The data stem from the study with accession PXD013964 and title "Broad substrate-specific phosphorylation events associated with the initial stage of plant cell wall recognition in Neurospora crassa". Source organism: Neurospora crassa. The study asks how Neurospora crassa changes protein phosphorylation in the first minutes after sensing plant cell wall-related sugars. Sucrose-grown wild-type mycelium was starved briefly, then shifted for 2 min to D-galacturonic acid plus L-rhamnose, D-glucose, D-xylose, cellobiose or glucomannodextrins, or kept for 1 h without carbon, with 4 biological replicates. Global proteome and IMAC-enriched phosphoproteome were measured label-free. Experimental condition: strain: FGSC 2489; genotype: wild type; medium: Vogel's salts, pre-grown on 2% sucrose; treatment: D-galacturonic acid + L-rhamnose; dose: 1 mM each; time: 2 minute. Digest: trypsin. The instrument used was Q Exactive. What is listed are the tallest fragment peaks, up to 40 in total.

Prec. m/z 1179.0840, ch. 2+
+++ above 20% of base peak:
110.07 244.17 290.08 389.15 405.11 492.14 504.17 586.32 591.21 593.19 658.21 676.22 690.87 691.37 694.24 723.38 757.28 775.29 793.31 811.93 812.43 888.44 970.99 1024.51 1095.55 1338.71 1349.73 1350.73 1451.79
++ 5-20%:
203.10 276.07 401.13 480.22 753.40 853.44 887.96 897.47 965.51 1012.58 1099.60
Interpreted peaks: 244.17 y2 +PK, 586.32 y6, 723.38 y7 +H, 965.51 y9 +LE, 1338.71 y12 +PLY, 1451.79 y13 +I, 203.10 b2 +TT, 694.24 b6, 793.31 b7 +V, 676.22 b6-H2O, 775.29 b7-H2O, 389.15 int. C[Carbamidomethyl]EV, 405.11 int. DC[Carbamidomethyl]E, 492.14 int. SDC[Carbamidomethyl]E, 504.17 int. DC[Carbamidomethyl]EV, 753.40 int. PLYLEH, 110.07 Imm-H
Possible peptides: {"TTSDC[Carbamidomethyl]EVIIPLYLEHGVDAPK": "90%"}
Modifications: carbamidomethylation on C5 | Theoretical neutral mass: 2356.1621 Da | Mass error: -3.7 ppm | Explained intensity: 51% | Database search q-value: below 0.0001 | Order not shown by the fragments: S3-E6, P10-Y12, L13-E14, G16-A19, P20-K21